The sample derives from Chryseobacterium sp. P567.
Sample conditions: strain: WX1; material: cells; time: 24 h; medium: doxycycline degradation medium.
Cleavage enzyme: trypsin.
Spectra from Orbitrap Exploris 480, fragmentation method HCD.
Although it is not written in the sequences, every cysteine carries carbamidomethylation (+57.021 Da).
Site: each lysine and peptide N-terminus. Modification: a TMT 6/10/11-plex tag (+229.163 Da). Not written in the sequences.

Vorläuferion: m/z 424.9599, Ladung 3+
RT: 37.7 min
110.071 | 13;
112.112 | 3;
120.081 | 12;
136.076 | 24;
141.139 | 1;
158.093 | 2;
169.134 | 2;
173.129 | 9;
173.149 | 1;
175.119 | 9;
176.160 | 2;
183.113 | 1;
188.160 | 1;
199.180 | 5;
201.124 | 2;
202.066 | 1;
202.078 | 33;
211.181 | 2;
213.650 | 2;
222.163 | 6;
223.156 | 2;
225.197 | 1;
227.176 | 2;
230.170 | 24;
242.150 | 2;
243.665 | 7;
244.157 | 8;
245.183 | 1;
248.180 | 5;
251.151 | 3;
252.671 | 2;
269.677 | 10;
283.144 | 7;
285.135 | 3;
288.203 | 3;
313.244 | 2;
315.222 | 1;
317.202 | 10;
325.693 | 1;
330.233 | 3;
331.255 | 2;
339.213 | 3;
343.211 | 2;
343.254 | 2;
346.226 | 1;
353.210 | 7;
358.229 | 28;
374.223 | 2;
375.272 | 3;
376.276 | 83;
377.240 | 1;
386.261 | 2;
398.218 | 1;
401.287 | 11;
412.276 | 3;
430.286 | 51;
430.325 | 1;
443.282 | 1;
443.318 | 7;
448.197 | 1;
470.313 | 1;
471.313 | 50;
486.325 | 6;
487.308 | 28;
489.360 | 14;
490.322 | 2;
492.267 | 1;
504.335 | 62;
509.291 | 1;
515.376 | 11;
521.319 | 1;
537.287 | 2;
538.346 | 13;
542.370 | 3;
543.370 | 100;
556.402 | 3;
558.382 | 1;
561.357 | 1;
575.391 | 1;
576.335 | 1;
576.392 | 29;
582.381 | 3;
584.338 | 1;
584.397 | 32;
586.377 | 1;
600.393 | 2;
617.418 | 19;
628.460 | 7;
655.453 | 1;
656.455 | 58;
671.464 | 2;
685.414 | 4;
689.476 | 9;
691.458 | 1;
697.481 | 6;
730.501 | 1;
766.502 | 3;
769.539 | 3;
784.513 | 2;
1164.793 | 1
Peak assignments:
* 376.276 = y1
* 504.335 = y2
* 252.671 = y2++
* 617.418 = y3
* 730.501 = y4
* 317.202 = b1
* 430.286 = b2
* 543.370 = b3
* 656.455 = b4
* 769.539 = b5
* 486.325 = y2-H2O
* 487.308 = y2-NH3
* 244.157 = y2-NH3++
* 600.393 = y3-NH3
* 412.276 = b2-H2O
* 515.376 = a3
* 628.460 = a4
* 199.180 = int. LL-CO
* 227.176 = int. LL
* 242.150 = int. LQ
* 230.170 = whole tag
Best hit: SLLLLQK [98%]
Molecular formula: C54[13C]8H111N11[15N]2O14
Calculated monoisotopic mass: 1271.8583 Da
Error: -0.3 ppm
Matched intensity: 52%
Bonds covered: 6 of 6
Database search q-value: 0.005
Neutral mass: 1271.858 Da
Residues the ladder does not order: none